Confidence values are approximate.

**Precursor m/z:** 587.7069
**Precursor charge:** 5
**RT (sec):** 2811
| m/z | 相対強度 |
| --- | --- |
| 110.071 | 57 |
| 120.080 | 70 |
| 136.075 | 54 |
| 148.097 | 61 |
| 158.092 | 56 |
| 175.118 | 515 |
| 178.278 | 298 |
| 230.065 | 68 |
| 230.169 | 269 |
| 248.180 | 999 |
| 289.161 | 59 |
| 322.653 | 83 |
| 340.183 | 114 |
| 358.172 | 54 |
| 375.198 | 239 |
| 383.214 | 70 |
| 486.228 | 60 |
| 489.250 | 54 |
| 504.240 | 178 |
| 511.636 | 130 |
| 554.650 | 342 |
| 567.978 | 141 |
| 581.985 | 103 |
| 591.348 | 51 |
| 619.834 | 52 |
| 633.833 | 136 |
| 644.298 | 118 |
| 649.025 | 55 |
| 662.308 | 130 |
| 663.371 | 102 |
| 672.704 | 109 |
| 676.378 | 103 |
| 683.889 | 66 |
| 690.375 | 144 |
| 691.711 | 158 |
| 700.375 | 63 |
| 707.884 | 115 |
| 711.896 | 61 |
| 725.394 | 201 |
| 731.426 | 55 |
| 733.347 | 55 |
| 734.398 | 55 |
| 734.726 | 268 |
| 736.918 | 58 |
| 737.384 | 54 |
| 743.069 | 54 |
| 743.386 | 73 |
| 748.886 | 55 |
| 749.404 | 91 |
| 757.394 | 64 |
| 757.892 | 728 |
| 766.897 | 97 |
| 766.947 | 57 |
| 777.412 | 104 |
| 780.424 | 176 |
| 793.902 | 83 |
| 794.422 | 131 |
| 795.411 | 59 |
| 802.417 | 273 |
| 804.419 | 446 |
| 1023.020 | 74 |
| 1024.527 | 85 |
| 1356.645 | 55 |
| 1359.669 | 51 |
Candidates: {"[TMT6plex]-GDSAFESK[TMT6plex]SYK[TMT6plex]GAGEAGTEAER": 0.99}
Calculated mass: 2933.4975 Da
Precursor mass error: +0.2 ppm
Share of listed intensity explained: 31%
Bonds covered: 12 of 21
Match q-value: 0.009
Protein match: Fibrinogen alpha chain (FGA, A0A8I3NBI4)
Neutral mass: 2933.498 Da
Interpreted peaks: 175.118 = y1, 230.169 = tag ion, 734.726 = b15+++, 375.198 = y3, 504.240 = y4, 691.711 = b14+++, 662.308 = y6, 644.298 = y6-H2O, 672.704 = b13+++, 777.412 = b17+++, 322.653 = y6-H2O++, 743.386 = y17+++, 120.080 = immonium F, 700.375 = y16+++, 486.228 = y4-H2O, 158.092 = y1-NH3, 649.025 = b12+++, 733.347 = y7, 489.250 = b3, 136.075 = immonium Y, 358.172 = y3-NH3

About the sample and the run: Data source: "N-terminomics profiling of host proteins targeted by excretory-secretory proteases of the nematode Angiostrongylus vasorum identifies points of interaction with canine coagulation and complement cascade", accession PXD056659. Species in the dataset: Canis lupus familiaris and Angiostrongylus vasorum. Conditions of this sample: material: plasma (citrate); health: healthy; tmt channels: Angiostrongylus vasorum ESP-treated and PBS control, 5 dogs each; extract: post-polymer N-terminal peptides (TAILS). Cleavage enzyme: trypsin. The spectra come from Orbitrap Fusion Lumos, and fragmentation was by HCD.